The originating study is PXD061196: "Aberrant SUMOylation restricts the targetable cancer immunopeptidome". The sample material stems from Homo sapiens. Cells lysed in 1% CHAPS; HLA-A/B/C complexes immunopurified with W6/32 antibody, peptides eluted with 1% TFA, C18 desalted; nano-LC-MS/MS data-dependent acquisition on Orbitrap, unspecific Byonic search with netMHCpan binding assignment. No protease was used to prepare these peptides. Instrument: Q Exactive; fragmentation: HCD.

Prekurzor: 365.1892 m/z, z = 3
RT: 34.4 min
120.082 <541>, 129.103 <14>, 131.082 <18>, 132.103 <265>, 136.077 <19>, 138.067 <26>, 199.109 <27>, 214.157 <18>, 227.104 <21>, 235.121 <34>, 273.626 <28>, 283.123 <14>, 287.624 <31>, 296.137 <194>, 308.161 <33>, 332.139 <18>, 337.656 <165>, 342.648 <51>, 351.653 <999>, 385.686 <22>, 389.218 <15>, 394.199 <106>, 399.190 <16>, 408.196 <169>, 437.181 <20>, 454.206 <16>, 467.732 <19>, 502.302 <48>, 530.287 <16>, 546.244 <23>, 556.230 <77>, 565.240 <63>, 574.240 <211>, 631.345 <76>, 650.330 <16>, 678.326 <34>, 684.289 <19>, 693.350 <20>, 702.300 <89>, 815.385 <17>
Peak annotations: 132.103 is y(1) | 235.121 is b(2) | 437.181 is b(4) | 574.240 is b(5) | 287.624 is b(5)²⁺ | 702.300 is b(6) | 351.653 is b(6)²⁺ | 815.385 is b(7) | 408.196 is b(7)²⁺ | 502.302 is y(4)-H2O | 332.139 is b(3)-H2O | 556.230 is b(5)-H2O | 684.289 is b(6)-H2O | 342.648 is b(6)-H2O²⁺ | 399.190 is b(7)-H2O²⁺ | 546.244 is a(5) | 389.218 is int. QLF | 565.240 is int. PDSHQ | 678.326 is int. PDSHQL | 120.082 is immonium F
Peptide matches:
- HPDSHQLFI (0.99)
Modifications: none | Molecular formula: C50H72N14O14 | Error: +9.6 ppm | Matched intensity: 76% | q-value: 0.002 | From protein: Ras GTPase-activating protein-binding protein 1 (G3BP1, Q13283) | Precursor neutral mass: 1092.546 Da | Order not fixed by the main ion series: H1-P2, D3-S4